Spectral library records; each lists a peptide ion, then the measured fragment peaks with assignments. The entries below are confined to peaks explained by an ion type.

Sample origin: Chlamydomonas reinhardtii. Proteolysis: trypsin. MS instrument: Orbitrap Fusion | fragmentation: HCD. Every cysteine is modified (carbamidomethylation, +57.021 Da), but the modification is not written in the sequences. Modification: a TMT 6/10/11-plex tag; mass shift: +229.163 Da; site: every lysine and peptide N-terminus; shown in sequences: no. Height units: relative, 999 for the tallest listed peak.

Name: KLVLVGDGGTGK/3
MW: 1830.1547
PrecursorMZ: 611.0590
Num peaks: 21
230.170 448 tag ion
294.217 80 b1^2
350.761 242 b2^2
376.276 583 y1
400.294 862 b3^2
433.298 249 y2
456.837 999 b4^2
506.371 605 b5^2
534.342 138 y3
534.881 201 b6^2
591.368 149 y4
592.395 661 b7^2
605.059 290 prec-H2O^3
620.905 131 b8^2
648.390 747 y5
799.589 123 b3
820.438 968 y7
912.671 183 b4
919.505 357 y8
1011.741 84 b5
1032.591 244 y9
Posterior probability: 99%

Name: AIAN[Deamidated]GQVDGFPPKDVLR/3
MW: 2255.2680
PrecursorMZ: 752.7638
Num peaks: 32
120.081 191 imm. F
175.119 250 y1
230.170 423 tag ion
273.213 82 a1
301.208 235 b1
387.272 302 y3
414.292 212 b2
485.330 225 b3
518.822 77 y7-NH3^2
527.335 543 y7^2
600.356 583 b4
629.381 999 y9^2
657.379 134 b5
747.085 163 prec-NH3^3
757.442 99 a6
785.439 331 b6
828.969 506 y13^2
884.500 141 b7
886.485 142 y14^2
921.998 172 y15^2
935.515 266 b14^2
956.600 143 y6
978.526 78 y16^2
999.535 605 b8
1036.628 112 y7-NH3
1041.573 179 b16^2
1053.666 516 y7
1056.542 257 b9
1175.622 120 a10
1203.626 192 b10
1257.746 134 y9
1372.771 119 y10
Posterior probability: 99%